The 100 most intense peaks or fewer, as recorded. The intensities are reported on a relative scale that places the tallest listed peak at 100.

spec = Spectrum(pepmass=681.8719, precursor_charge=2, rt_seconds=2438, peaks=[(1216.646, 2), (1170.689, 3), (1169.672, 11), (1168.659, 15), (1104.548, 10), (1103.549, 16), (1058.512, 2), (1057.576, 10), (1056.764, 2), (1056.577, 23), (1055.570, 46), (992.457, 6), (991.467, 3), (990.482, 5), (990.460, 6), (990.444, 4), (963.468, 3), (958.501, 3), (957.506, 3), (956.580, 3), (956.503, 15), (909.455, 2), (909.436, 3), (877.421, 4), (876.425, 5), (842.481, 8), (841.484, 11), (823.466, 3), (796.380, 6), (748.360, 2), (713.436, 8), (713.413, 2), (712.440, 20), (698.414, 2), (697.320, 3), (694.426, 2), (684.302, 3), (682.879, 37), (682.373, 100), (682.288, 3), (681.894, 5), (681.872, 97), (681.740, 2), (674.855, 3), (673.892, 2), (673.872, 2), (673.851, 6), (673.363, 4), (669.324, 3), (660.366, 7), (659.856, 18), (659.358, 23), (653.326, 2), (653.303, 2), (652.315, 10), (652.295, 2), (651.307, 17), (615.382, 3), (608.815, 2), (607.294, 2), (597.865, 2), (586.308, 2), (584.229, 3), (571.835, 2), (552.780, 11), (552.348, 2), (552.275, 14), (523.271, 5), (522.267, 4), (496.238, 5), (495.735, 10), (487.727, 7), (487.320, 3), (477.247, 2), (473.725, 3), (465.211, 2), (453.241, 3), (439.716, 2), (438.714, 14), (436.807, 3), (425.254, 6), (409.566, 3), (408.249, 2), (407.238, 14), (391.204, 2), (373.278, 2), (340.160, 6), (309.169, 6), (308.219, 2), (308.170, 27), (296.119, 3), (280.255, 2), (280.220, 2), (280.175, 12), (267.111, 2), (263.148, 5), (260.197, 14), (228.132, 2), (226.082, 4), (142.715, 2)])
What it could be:
- (cam)-HLVDEPQNLIK (confidence 55%)
- H(cam)LVDEPQNLIK (confidence 35%)
Same sequence; the site is what is uncertain.
From protein: Albumin (ALB, P02769) | Measured neutral mass: 1361.729 Da
Matched peaks (top candidate):
228.132 internal NL
260.197 y2
280.175 a2
308.170 b2
340.160 internal PQN
373.278 y3
407.238 b3
438.714 b7(2+)
453.241 internal PQNL
487.320 y4
495.735 b8(2+)
496.238 b8(2+) iso1
522.267 b4
552.275 b9(2+)
552.780 b9(2+) iso1
608.815 b10(2+)
615.382 y5
651.307 b5
652.315 b5 iso1
673.363 precursor-NH3(2+)
681.872 precursor(2+)
682.373 precursor(2+) iso1
682.879 precursor(2+) iso2
712.440 y6
713.436 y6 iso1
748.360 b6
823.466 y7-H2O
841.484 y7
842.481 y7 iso1
876.425 b7
877.421 b7 iso1
956.503 y8
957.506 y8 iso1
958.501 y8 iso2
990.460 b8
991.467 b8 iso1
1055.570 y9
1056.577 y9 iso1
1057.576 y9 iso2
1103.549 b9
1104.548 b9 iso1
1168.659 y10
1169.672 y10 iso1
1216.646 b10

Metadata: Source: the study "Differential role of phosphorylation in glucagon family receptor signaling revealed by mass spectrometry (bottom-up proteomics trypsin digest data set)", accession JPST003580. Sample organism: Homo sapiens. Peptides were generated by digestion with trypsin.